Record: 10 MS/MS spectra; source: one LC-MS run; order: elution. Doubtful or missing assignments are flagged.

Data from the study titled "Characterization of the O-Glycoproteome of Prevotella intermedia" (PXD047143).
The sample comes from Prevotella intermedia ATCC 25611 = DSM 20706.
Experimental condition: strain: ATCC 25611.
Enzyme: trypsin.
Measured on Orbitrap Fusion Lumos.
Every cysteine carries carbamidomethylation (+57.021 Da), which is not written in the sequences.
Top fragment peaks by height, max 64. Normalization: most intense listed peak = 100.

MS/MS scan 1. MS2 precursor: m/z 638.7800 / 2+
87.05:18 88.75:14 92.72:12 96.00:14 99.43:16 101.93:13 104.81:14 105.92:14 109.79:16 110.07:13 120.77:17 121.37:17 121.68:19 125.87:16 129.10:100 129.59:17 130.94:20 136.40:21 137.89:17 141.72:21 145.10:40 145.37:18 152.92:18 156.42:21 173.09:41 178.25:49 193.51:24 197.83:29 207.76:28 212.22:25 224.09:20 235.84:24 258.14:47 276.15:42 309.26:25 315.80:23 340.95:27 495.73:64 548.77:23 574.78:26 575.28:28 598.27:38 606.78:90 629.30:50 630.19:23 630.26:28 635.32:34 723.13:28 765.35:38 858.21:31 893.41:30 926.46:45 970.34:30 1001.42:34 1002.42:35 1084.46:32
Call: KM(+15.99)TTM(+15.99)NFDEK (tentative, 60%)
Precursor neutral mass: 1275.545 Da
Ions assigned: 129.10 -> y1-H2O+; 606.78 -> precursor-CH4SO++; 258.14 -> y2-H2O+; 276.15 -> y2+; 1002.42 -> b8+ isotope; 1001.42 -> b8+; 1084.46 -> y9-CH4SO+; 630.26 -> precursor-NH3++; 87.05 -> imm(N)

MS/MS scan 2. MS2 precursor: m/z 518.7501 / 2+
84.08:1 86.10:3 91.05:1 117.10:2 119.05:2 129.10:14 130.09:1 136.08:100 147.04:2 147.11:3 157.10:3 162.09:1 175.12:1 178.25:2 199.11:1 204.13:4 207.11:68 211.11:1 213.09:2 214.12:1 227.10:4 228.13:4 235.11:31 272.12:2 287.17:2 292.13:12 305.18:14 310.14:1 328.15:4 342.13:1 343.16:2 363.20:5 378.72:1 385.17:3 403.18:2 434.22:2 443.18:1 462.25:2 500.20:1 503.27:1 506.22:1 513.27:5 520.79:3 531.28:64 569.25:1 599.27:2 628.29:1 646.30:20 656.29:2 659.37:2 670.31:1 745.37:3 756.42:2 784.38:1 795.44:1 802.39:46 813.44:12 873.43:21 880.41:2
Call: YAGVDPETGK (confident, 99%)
Mods: none; Molecular formula: C45H69N11O17; Monoisotopic mass: 1035.4873 Da; Precursor neutral mass: 1035.486 Da
Ions assigned: 136.08 -> imm(Y); 207.11 -> a2+; 531.28 -> y5+; 802.39 -> y8+; 235.11 -> b2+; 873.43 -> y9+; 646.30 -> y6+; 129.10 -> y1-H2O+; 305.18 -> y3+; 292.13 -> b3+; 513.27 -> y5-H2O+; 204.13 -> y2+; 328.15 -> int PET; 228.13 -> int AGV; 227.10 -> int PE; 745.37 -> y7+; 157.10 -> int GV; 385.17 -> int PETG; 147.11 -> y1+; 343.16 -> int AGVD; 287.17 -> y3-H2O+; 272.12 -> int GVD; 434.22 -> y4+; 213.09 -> int DP; 628.29 -> y6-H2O+; 506.22 -> b5+; 84.08 -> imm(K-NH3); 443.18 -> int DPET; 784.38 -> y8-H2O+; 342.13 -> int DPE; 130.09 -> y1-NH3+; 199.11 -> int PE-CO; 310.14 -> int PET-H2O

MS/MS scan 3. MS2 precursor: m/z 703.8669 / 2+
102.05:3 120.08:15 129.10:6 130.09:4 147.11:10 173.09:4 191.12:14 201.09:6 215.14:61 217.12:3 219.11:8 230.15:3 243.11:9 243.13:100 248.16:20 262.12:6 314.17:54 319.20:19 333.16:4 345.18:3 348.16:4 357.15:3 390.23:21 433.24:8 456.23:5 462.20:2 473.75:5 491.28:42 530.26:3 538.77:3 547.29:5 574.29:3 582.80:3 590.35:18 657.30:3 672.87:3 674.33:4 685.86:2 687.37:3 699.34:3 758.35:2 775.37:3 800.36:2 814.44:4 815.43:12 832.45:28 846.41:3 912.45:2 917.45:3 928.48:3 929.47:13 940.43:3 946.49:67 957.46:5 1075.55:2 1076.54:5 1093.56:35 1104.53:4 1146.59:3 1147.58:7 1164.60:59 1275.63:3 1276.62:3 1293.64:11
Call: IEAFNQNVTAATK (confident, 99%)
Mods: none; Molecular formula: C61H99N17O21; Monoisotopic mass: 1405.7201 Da; Precursor neutral mass: 1405.719 Da
Ions assigned: 243.13 -> b2+; 946.49 -> y9+; 215.14 -> a2+; 1164.60 -> y11+; 314.17 -> b3+; 491.28 -> y5+; 1093.56 -> y10+; 832.45 -> y8+; 390.23 -> y4+; 248.16 -> y2+; 319.20 -> y3+; 590.35 -> y6+; 120.08 -> imm(F); 191.12 -> int AF-CO; 929.47 -> y9-NH3+; 815.43 -> y8-NH3+; 1293.64 -> y12+; 147.11 -> y1+; 243.11 -> int NQ; 219.11 -> int AF; 1147.58 -> y11-NH3+; 262.12 -> int FN; 201.09 -> int EA; 129.10 -> y1-H2O+; 547.29 -> y10++; 1076.54 -> y10-NH3+; 473.75 -> y9++; 333.16 -> int AFN; 814.44 -> y8-H2O+; 130.09 -> y1-NH3+; 348.16 -> int EAF; 173.09 -> int TA; 1276.62 -> y12-NH3+; 538.77 -> y10-NH3++; 230.15 -> y2-H2O+; 928.48 -> y9-H2O+; 1275.63 -> y12-H2O+; 357.15 -> int NQN; 582.80 -> y11++; 345.18 -> int TAAT; 574.29 -> y11-NH3++; 1146.59 -> y11-H2O+; 687.37 -> y7-NH3+; 102.05 -> imm(E); 462.20 -> int EAFN; 1075.55 -> y10-H2O+

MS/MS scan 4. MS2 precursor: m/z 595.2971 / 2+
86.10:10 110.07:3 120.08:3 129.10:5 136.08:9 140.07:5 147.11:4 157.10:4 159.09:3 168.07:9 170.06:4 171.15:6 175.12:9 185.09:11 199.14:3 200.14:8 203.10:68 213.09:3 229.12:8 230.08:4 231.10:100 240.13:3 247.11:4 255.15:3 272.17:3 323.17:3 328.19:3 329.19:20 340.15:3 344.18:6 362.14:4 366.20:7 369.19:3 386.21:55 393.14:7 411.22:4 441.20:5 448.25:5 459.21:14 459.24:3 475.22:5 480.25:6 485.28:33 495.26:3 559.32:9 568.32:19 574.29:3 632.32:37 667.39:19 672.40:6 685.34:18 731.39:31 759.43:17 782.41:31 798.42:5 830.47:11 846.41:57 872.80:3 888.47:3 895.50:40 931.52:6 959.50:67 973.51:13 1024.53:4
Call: TELDVM(+15.99)VGPGR (confident, 98%)
Mods: oxidation on M6; Molecular formula: C49H84N14O18S; Monoisotopic mass: 1188.5809 Da; Precursor neutral mass: 1188.580 Da
Ions assigned: 231.10 -> b2+; 203.10 -> a2+; 959.50 -> y9+; 846.41 -> y8+; 386.21 -> y4+; 895.50 -> y9-CH4SO+; 632.32 -> y6+; 485.28 -> y5+; 782.41 -> y8-CH4SO+; 731.39 -> y7+; 329.19 -> y3+; 667.39 -> y7-CH4SO+; 568.32 -> y6-CH4SO+; 459.21 -> b4+; 86.10 -> imm(L/I); 175.12 -> y1+; 229.12 -> int LD; 366.20 -> y7++; 344.18 -> b3+; 480.25 -> y9++; 448.25 -> y9-CH4SO++; 441.20 -> b4-H2O+; 475.22 -> int LDVM(+15.99); 129.10 -> int VG-CO; 157.10 -> int VG; 362.14 -> int DVM(+15.99); 247.11 -> int VM(+15.99); 213.09 -> b2-H2O+; 328.19 -> int LDV; 369.19 -> y4-NH3+
Likely also present: NDYLPEFHR (2+), giving 230.08 -> b2+; 393.14 -> b3+; 459.24 -> y3+; 685.34 -> y5+; 798.42 -> y6+

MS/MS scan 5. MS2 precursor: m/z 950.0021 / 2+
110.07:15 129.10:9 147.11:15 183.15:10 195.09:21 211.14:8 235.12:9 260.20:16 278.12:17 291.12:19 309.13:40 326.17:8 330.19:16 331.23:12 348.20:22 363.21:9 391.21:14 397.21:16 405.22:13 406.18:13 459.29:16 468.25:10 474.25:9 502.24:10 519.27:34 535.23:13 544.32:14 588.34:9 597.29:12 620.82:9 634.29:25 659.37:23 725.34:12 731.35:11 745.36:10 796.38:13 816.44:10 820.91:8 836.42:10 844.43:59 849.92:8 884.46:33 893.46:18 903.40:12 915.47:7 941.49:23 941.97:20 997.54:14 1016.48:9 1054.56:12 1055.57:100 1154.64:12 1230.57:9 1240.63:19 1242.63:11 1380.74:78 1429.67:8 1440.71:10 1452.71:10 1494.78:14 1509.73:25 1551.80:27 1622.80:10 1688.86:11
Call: LPHGNPEVPIADAEQAIK (confident, 99%)
Mods: none; Molecular formula: C84H135N23O27; Monoisotopic mass: 1897.9898 Da; Precursor neutral mass: 1897.990 Da
Ions assigned: 1055.57 -> y10+; 1380.74 -> y13+; 844.43 -> b8+; 309.13 -> int HGN; 519.27 -> b5+; 884.46 -> y17-H2O++; 1551.80 -> y15+; 941.49 -> b9+; 659.37 -> y6+; 348.20 -> b3+; 195.09 -> int HG; 1240.63 -> b12+; 893.46 -> y17++; 459.29 -> y4+; 260.20 -> y2+; 397.21 -> int PIAD; 330.19 -> b3-H2O+; 110.07 -> imm(H); 147.11 -> y1+; 1494.78 -> y14+; 406.18 -> int PHGN; 405.22 -> b4+; 597.29 -> int PIADAE; 1054.56 -> b10+; 331.23 -> y3+; 1154.64 -> y11+; 1688.86 -> y16+; 502.24 -> b5-NH3+; 816.44 -> a8+; 183.15 -> a2+; 468.25 -> int PIADA; 836.42 -> y16-NH3++; 745.36 -> b7+; 1440.71 -> b14+; 235.12 -> int PH; 129.10 -> y1-H2O+; 588.34 -> y5+; 620.82 -> b12++; 211.14 -> b2+; 326.17 -> int PEV

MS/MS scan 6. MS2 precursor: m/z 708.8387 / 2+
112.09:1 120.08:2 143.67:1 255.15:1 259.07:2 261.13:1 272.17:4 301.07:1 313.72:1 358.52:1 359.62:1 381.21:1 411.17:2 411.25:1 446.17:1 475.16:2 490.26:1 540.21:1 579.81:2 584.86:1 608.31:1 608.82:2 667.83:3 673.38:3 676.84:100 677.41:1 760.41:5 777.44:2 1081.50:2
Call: (-17.03)-QM(+15.99)FSFSYVRPR (fairly confident, 90%)
Mods: cyclisation to pyroglutamate on the N-terminus and oxidation on M2; Molecular formula: C65H93N17O17S; Monoisotopic mass: 1415.6656 Da; Precursor neutral mass: 1415.663 Da
Ions assigned: 676.84 -> precursor-CH4SO++; 760.41 -> y6-NH3+; 272.17 -> y2+; 673.38 -> y5-NH3+; 259.07 -> b2+; 120.08 -> imm(F); 579.81 -> y9++; 1081.50 -> b9-CH4SO+; 777.44 -> y6+; 475.16 -> b4-H2O+; 411.25 -> y3-NH3+; 112.09 -> imm(R-NH3); 255.15 -> y2-NH3+

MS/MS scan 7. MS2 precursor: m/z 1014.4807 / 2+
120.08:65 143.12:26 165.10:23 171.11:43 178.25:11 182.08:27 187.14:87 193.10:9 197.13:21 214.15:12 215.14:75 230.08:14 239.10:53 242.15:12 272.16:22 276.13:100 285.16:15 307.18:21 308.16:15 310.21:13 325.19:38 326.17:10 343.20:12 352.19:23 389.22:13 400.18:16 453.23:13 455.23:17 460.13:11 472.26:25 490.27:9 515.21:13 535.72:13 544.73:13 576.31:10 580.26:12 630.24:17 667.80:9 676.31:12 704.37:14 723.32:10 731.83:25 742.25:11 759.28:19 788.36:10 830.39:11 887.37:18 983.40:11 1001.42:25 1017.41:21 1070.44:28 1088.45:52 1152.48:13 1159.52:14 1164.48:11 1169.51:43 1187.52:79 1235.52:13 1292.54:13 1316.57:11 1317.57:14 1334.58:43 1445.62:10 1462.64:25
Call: (-17.03)-QVPFRGNDHHYQLFMR (leaning, 80%)
Precursor neutral mass: 2026.947 Da
Ions assigned: 120.08 -> imm(F); 1334.58 -> b11+; 1462.64 -> b12+; 731.83 -> b12++; 455.23 -> b4+; 308.16 -> b3+; 1317.57 -> b11-NH3+; 453.23 -> y3+; 1316.57 -> b11-H2O+; 1445.62 -> b12-NH3+; 723.32 -> b12-NH3++; 788.36 -> b13++; 667.80 -> b11++; 193.10 -> b2-H2O+

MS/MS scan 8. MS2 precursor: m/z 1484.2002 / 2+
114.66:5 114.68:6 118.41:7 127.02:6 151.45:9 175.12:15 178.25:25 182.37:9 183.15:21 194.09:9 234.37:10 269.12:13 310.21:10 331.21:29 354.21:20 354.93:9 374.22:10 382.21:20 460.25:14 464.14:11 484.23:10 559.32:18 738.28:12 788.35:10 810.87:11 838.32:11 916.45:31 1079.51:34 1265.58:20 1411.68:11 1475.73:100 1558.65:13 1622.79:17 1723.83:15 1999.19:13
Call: GNPIVFTNGDNDTFPLWYNQDVEGVR (fairly confident, 90%)
Mods: none; Molecular formula: C133H191N35O43; Monoisotopic mass: 2966.3835 Da; Precursor neutral mass: 2966.386 Da
Ions assigned: 1475.73 -> y12+; 1079.51 -> y9+; 916.45 -> y8+; 331.21 -> y3+; 382.21 -> b4+; 1265.58 -> y10+; 354.21 -> a4+; 559.32 -> y5+; 1622.79 -> y13+; 1723.83 -> y14+; 175.12 -> y1+; 460.25 -> y4+; 269.12 -> b3+; 310.21 -> int PIV

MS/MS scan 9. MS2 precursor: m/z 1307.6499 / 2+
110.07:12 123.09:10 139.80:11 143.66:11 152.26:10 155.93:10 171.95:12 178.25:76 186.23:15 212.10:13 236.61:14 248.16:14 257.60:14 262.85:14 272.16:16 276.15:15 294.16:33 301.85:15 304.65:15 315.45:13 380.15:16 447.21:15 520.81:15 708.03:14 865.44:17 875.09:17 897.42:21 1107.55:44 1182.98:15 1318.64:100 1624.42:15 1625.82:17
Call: SALIGQNPIECIPNPIDTNIFCK (tentative, 60%)
Precursor neutral mass: 2613.285 Da
Ions assigned: 1318.64 -> y11+; 1107.55 -> y9+; 897.42 -> y7+; 272.16 -> b3+

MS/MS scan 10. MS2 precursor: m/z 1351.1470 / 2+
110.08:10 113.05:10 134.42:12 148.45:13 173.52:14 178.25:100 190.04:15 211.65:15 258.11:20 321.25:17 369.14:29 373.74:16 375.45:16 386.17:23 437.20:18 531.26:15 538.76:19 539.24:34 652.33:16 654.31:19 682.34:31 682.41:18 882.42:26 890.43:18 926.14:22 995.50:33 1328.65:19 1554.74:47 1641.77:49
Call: QEQLGIYEVSPEDFALAEFVDSSK (fairly confident, 90%)
Mods: none; Molecular formula: C121H181N27O43; Monoisotopic mass: 2700.2807 Da; Precursor neutral mass: 2700.279 Da
Ions assigned: 1641.77 -> y15+; 1554.74 -> y14+; 539.24 -> b5-NH3+; 995.50 -> y9+; 682.34 -> y6+; 369.14 -> b3-NH3+; 882.42 -> y8+; 386.17 -> b3+; 258.11 -> b2+; 652.33 -> b6-NH3+